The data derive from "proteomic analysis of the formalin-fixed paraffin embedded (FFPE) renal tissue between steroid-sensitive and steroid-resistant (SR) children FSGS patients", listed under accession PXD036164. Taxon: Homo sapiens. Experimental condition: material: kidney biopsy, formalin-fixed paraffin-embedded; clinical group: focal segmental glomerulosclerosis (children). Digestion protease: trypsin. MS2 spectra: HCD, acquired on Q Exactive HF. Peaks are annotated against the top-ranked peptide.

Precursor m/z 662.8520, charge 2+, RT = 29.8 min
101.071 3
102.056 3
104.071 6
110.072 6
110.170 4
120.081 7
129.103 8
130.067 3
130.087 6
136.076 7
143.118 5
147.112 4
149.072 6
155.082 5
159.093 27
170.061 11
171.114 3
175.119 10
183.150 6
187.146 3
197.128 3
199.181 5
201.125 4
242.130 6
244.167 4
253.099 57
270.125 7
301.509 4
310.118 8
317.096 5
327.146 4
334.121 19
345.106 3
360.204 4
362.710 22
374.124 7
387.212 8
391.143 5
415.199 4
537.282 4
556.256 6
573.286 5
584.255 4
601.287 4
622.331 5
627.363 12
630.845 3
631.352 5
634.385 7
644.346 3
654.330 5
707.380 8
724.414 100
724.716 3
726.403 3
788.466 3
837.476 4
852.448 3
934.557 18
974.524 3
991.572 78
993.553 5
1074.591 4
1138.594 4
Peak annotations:
y1 175.119
y3 360.204
y6 627.363
y7 724.414
y7^2+ 362.710
y9 934.557
y10 991.572
y11 1138.594
b2 334.121
b3 391.143
b5 601.287
y7-NH3 707.380
y10-NH3 974.524
b2-CH4SO 270.125
b3-CH4SO 327.146
b5-CH4SO 537.282
a5 573.286
p-CH4SO^2+ 630.845
p-NH3^2+ 654.330
int AV-CO 143.118
int GP 155.082
int AV 171.114
imm. W 159.093
p-CH4SO^2+ 13C 631.352
Peptide: WM[Oxidation]GPIPPAVNAR - 0.99
Modifications: oxidation on M2 | Calculated mass: 1323.6758 Da | Intensity explained: 59% | Bonds covered: 7 of 11 | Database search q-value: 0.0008 | Protein: Glutathione S-transferase kappa 1 (GSTK1, Q9Y2Q3) | Residues: 214-225 | Taxon: Homo sapiens | Order not fixed by the main ion series: P4-I5, P7-V9, N10-A11